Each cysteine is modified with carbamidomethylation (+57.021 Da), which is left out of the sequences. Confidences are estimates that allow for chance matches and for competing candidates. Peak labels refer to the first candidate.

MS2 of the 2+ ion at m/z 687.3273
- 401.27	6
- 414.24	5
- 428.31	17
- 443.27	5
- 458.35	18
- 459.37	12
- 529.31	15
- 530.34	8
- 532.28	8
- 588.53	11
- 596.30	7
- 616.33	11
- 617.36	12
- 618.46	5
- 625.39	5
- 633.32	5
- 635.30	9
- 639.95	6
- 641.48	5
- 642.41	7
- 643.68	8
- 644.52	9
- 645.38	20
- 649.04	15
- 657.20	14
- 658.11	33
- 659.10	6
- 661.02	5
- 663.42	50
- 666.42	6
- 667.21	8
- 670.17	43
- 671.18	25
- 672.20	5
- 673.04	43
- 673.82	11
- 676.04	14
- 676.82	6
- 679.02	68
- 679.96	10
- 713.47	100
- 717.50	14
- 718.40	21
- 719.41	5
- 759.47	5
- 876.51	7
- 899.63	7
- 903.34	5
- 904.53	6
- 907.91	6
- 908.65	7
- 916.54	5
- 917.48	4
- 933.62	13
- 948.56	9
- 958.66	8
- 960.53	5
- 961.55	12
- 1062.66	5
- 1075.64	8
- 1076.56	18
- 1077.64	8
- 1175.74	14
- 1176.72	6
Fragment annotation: 401.27 y3 +PER; 458.35 y4 +G; 529.31 y5 +A; 616.33 y6 +S; 717.50 y7 +T; 903.34 y8 +W; 960.53 y9 +G; 1075.64 y10 +D; 414.24 b4; 657.20 b6 +GW; 916.54 b9 +TSA
Top hit: AQVDGWTSAGPER (99%)
Modifications: none
Molecular formula: C58H88N18O21
Calculated monoisotopic mass: 1372.6371 Da
Mass error: +2.1 ppm
Matched intensity: 12%
Cleavages seen: 8 of 12
Source protein: Uncharacterized protein (Tb07.27E10.570, Q57ZG1)
Protein positions: 1274-1286
Order not fixed by the main ion series: A1-V3, P11-R13

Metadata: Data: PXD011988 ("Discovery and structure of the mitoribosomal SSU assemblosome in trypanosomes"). In terms of species, the sample is from Trypanosoma brucei brucei TREU927. Recorded for this sample: strain: TREU927; material: affinity-purified mitoribosomal small subunit assembly intermediate. Protease used: trypsin. Recorded on LTQ Orbitrap Elite. Fragment m/z values are accurate only to about 0.5.